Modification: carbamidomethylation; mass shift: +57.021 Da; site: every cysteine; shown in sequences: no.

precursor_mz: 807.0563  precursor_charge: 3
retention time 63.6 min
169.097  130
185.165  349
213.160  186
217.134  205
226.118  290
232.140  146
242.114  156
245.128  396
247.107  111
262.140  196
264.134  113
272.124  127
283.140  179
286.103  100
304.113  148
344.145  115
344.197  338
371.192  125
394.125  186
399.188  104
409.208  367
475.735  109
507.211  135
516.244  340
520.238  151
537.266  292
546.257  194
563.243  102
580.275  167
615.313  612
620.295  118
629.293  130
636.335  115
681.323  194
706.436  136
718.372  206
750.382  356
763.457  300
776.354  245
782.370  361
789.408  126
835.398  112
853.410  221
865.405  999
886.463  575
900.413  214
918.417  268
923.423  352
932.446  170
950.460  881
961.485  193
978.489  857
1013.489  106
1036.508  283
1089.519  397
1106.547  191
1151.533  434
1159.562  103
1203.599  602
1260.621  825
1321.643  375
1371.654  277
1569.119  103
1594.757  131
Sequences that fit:
1. VGDPFVSDTIQGPQIDNVQFDK (90%)
Modifications: none
Elemental formula: C107H163N27O37
Monoisotopic mass: 2418.1703 Da
Mass error: -9.6 ppm
Bonds covered: 14 of 21
Order taken from the database: V1-D3, P4-F5, S7-T9, I10-Q11, D21-K22
Annotated peaks:
  217.134 int(PF-CO)
  226.118 int(PQ)
  245.128 int(PF)
  262.140 y2
  272.124 b3
  283.140 int(QGP)
  286.103 int(SDT-H2O)
  304.113 int(SDT)
  344.197 int(PFV)
  409.208 y3
  516.244 b5
  520.238 y4-NH3
  537.266 y4
  546.257 int(PFVSD)
  615.313 b6
  636.335 y5
  750.382 y6
  865.405 y7
  900.413 b9-H2O
  918.417 b9
  978.489 y8
  1013.489 b10-H2O
  1089.519 y9-NH3
  1106.547 y9
  1159.562 b11
  1203.599 y10
  1260.621 y11
  1371.654 y12-NH3

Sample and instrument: Organism of origin: Schistosoma mansoni. Sample conditions: material: esophageal fragment; time: adult, 45 days after mouse infection. Protein cleavage by trypsin.